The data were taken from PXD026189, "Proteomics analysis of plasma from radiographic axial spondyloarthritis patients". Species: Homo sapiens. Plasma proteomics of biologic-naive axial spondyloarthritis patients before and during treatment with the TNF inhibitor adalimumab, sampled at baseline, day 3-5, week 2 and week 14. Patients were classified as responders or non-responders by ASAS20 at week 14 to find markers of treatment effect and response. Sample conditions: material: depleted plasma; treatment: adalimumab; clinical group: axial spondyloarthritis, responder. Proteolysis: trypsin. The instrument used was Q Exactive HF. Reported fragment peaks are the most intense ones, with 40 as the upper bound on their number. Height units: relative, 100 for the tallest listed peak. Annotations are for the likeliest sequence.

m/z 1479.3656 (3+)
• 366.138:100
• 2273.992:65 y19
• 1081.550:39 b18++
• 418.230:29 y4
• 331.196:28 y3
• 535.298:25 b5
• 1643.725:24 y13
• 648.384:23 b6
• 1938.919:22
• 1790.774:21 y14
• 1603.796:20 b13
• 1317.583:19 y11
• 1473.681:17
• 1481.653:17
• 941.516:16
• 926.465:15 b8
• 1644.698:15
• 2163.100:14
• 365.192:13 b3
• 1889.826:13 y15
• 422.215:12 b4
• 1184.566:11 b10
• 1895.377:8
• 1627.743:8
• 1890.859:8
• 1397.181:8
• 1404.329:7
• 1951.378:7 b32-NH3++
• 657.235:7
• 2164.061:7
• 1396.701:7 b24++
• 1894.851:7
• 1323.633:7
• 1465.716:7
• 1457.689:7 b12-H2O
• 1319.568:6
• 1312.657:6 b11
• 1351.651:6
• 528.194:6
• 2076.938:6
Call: INHGILYDEEKYKPFSQVPTGEVFYYSC(cam)EYNFVSPSK picked at isotope +1
How sure: more likely than not, 75%
Alternatives: INHGILYDEEKYKPFSQ(deam)VPTGEVFYYSC(cam)EYNFVSPSK [less likely, 15%]
The extra dalton could be deamidation or an isotope peak.